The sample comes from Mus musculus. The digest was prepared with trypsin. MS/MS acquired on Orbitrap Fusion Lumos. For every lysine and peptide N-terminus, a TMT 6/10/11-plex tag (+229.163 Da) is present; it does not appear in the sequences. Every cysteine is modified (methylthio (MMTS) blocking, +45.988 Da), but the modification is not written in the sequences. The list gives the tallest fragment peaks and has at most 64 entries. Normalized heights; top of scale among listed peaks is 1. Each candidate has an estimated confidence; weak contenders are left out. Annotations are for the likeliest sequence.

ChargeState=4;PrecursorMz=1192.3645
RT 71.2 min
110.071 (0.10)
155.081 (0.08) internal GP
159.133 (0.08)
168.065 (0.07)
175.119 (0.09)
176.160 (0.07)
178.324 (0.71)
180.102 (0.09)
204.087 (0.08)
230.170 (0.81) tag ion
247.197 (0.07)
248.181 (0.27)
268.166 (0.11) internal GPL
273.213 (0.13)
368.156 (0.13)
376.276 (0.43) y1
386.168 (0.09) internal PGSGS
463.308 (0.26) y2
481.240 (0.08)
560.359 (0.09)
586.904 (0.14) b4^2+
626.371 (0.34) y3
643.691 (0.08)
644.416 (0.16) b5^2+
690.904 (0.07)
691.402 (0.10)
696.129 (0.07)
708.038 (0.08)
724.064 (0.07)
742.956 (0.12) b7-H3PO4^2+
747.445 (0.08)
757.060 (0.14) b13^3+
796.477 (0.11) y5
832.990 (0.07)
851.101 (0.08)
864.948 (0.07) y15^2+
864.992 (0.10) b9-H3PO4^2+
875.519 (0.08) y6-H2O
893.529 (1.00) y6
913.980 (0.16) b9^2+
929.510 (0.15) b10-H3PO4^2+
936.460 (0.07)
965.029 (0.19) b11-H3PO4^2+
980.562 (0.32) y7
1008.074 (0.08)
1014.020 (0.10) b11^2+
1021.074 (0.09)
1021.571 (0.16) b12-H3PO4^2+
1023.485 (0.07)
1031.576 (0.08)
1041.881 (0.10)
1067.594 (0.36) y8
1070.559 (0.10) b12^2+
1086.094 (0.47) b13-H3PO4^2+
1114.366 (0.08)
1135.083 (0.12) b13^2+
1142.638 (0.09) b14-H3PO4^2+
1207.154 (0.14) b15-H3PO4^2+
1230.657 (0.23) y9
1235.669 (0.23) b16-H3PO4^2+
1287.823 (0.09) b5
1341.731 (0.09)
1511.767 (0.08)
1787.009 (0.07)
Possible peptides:
* KKLDDQS(ph)EDEALELEGPLIM(ox)PGSGSIYSSPGLYSK - 99%
Modified residues: phosphorylation on S7 and oxidation on M20
Precursor error: -3.8 ppm
Matched intensity: 66%
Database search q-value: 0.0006
From protein: Fermitin family homolog 2 (Fermt2, Q8CIB5)
Position in protein: 153-187
Organism: Mus musculus